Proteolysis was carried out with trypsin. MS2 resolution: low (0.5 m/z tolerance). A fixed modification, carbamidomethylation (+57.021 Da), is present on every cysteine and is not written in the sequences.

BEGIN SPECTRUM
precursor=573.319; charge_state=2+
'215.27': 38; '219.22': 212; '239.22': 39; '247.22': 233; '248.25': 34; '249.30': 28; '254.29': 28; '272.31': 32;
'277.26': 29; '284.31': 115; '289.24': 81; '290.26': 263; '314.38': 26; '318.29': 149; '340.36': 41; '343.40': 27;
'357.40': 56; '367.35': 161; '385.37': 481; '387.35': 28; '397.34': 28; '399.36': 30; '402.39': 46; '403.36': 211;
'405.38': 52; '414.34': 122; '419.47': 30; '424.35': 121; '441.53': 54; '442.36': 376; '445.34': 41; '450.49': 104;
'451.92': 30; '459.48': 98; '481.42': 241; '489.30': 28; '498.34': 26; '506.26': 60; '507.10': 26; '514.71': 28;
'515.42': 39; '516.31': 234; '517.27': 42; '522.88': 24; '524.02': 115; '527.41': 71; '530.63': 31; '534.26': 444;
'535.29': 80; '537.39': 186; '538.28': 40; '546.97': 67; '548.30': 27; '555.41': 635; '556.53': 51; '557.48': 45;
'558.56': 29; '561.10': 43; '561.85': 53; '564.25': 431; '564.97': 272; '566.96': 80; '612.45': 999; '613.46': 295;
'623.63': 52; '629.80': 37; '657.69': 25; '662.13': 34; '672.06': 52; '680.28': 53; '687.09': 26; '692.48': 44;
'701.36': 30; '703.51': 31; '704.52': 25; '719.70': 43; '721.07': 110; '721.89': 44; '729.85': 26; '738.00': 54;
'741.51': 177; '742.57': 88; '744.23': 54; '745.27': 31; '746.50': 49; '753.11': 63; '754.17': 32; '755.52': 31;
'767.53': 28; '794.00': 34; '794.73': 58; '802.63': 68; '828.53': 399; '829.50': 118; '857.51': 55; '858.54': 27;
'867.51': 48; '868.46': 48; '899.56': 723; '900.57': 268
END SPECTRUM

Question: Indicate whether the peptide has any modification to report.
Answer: No modification to report.

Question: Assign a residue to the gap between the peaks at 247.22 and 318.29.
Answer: The step is 71.07; alanine (A) has residue mass 71.04 and matches it.

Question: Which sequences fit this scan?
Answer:
* VFASEPLLNR	99%

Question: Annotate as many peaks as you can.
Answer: {"a2": 219.22, "b2": 247.22, "y2": 289.24, "a3": 290.26, "b3": 318.29, "b4-H2O": 387.35, "y3": 402.39, "y8^2+": 450.49, "y4-NH3": 498.34, "y4": 515.42, "b5-H2O": 516.31, "b5-H2O iso1": 517.27, "y9^2+": 524.02, "b5": 534.26, "b5 iso1": 535.29, "precursor-H2O^2+": 564.25, "y5": 612.45, "y5 iso1": 613.46, "y6": 741.51, "y6 iso1": 742.57, "y7": 828.53, "y7 iso1": 829.50, "b8": 857.51, "b8 iso1": 858.54, "y8": 899.56, "y8 iso1": 900.57}

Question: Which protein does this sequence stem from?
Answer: Choline transporter-like protein 1 (A0A8W8L2E3), residues 354 to 363; the same sequence is also encoded elsewhere (other genes: 2).